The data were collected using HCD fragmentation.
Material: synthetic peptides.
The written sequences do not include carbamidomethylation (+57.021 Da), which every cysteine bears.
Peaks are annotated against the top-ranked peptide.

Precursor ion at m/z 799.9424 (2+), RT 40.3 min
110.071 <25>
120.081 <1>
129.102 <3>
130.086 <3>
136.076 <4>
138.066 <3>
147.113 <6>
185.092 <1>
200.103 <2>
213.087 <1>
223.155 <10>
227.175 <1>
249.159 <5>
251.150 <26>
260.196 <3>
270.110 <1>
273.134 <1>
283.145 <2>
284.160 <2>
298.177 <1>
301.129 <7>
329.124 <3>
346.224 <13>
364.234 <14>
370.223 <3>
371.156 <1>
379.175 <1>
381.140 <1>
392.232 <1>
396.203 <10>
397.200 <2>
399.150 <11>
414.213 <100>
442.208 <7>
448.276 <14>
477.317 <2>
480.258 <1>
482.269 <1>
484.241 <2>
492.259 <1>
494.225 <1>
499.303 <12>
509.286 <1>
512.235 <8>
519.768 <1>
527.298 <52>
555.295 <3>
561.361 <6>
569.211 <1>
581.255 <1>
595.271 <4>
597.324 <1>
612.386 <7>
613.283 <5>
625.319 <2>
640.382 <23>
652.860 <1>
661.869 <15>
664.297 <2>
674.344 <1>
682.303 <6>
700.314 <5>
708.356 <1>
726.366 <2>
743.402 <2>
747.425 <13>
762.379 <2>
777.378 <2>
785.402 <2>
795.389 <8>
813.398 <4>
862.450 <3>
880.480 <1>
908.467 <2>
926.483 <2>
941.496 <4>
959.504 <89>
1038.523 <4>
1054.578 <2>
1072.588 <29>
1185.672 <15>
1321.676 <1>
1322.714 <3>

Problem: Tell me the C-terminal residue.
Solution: Lysine, K.

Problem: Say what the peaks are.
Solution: y1 at 147.113, y2 at 260.196, y4 at 448.276, y5 at 561.361, y7 at 747.425, y8 at 862.450, y9 at 959.504, y9 2+ at 480.258, y10 at 1072.588, y11 at 1185.672, y12 2+ at 661.869, y13 2+ at 743.402, b3 at 414.213, b4 at 527.298, b5 at 640.382, b9 at 1038.523, b9 2+ at 519.768, y1-H2O at 129.102, y1-NH3 at 130.086, y9-H2O at 941.496, y10-H2O at 1054.578, y12-H2O 2+ at 652.860, b3-H2O at 396.203, b4-H2O at 509.286, b12-H2O at 1321.676, a2 at 249.159, a4 at 499.303, a5 at 612.386, int(PD-CO) at 185.092, int(PD) at 213.087, int(HL-CO) at 223.155, int(LI) at 227.175, int(HL) at 251.150, int(PDG) at 270.110, int(YH-CO) at 273.134, int(YH) at 301.129, int(HLI) at 364.234, int(PDGE) at 399.150, int(PDGEI) at 512.235, int(PDGEIT) at 613.283, immonium H at 110.071, immonium Y at 136.076

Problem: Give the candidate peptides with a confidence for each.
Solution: LYHLIPDGEITSIK
Chance of being right: 0.99
Other contenders: none close

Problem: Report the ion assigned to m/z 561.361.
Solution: It is y5 at m/z 561.361: the last 5 residues (ITSIK), charge 1+.

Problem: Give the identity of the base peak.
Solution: Identity of m/z 414.213: b3 - the first 3 residues (LYH), charge 1+.

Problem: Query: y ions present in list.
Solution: y1, y2, y4, y5, y7, y8, y9, y10, y11, y12 and y13.